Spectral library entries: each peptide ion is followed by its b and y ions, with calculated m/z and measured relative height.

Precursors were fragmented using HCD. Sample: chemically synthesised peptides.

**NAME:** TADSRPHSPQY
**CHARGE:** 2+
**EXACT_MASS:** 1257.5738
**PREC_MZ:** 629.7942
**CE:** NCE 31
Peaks
173.092 23 "b2";
182.081 9 "y1";
288.119 9 "b3";
310.140 16 "y2";
375.151 1 "b4";
383.186 7 "b7 2+";
407.193 100 "y3";
426.702 23 "b8 2+";
475.228 22 "b9 2+";
486.238 19 "y8 2+";
494.225 27 "y4";
531.252 37 "b5";
539.257 84 "b10 2+";
543.752 6 "y9 2+";
579.270 7 "y10 2+";
628.305 3 "b6";
631.283 2 "y5";
728.336 11 "y6";
765.364 46 "b7";
852.396 82 "b8";
884.437 3 "y7";
949.449 3 "b9";
971.469 8 "y8";
1077.507 2 "b10";
1086.496 20 "y9";
1157.533 3 "y10"

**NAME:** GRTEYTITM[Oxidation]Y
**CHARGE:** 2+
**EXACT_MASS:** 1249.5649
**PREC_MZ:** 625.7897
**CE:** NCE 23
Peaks
182.081 19 "y1";
214.130 1 "b2";
329.117 61 "y2";
411.211 3 "b7 2+";
430.164 73 "y3";
444.220 7 "b4";
461.735 14 "b8 2+";
535.253 22 "b9 2+";
543.248 7 "y4";
607.283 17 "b5";
644.296 7 "y5";
708.331 20 "b6";
807.359 2 "y6";
821.415 100 "b7";
922.463 66 "b8";
1069.498 28 "b9"

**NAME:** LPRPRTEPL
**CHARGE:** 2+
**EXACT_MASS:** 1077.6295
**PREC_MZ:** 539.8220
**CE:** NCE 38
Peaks
132.102 4 "y1";
211.144 3 "b2";
229.155 55 "y2";
310.703 8 "b5 2+";
361.227 4 "b6 2+";
367.245 8 "b3";
425.748 45 "b7 2+";
434.754 12 "y7 2+";
474.275 4 "b8 2+";
483.280 100 "y8 2+";
615.346 2 "y5";
712.399 44 "y6";
965.553 2 "y8"

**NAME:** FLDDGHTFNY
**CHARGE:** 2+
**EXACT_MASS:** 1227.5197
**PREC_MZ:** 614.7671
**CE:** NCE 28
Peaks
182.081 24 "y1";
261.160 41 "b2";
296.124 15 "y2";
376.187 8 "b3";
443.193 2 "y3";
491.214 2 "b4";
524.230 6 "b9 2+";
541.233 3 "y9 2+";
544.240 2 "y4";
681.299 4 "y5";
685.294 7 "b6";
738.321 10 "y6";
786.342 10 "b7";
853.348 12 "y7";
933.410 13 "b8";
968.374 100 "y8";
1047.453 20 "b9";
1081.458 21 "y9"

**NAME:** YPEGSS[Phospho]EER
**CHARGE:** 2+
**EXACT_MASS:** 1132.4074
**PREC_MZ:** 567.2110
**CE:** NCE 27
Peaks
175.119 4 "y1";
261.123 11 "b2";
304.162 8 "y2";
390.166 5 "b3";
447.187 1 "b4";
485.679 100 "y8 2+";
744.256 6 "y6";
830.260 2 "b7";
873.299 10 "y7";
970.351 9 "y8"

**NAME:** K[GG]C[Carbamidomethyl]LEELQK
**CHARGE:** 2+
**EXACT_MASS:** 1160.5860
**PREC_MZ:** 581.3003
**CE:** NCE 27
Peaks
147.113 62 "y1";
275.171 28 "y2";
388.255 26 "y3";
403.176 28 "b2";
516.260 28 "b3";
517.298 25 "y4";
645.302 20 "b4";
646.341 48 "y5";
759.425 100 "y6";
774.345 32 "b5";
887.429 49 "b6";
919.455 59 "y7";
1015.488 42 "b7"

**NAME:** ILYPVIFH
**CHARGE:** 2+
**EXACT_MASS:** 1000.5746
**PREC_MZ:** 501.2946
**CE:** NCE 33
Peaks
156.077 60 "y1";
227.175 100 "b2";
303.145 94 "y2";
306.679 57 "y5 2+";
388.211 12 "y6 2+";
390.239 2 "b3";
416.229 44 "y3";
515.298 22 "y4";
586.360 3 "b5";
612.350 100 "y5";
775.414 50 "y6";
888.498 8 "y7"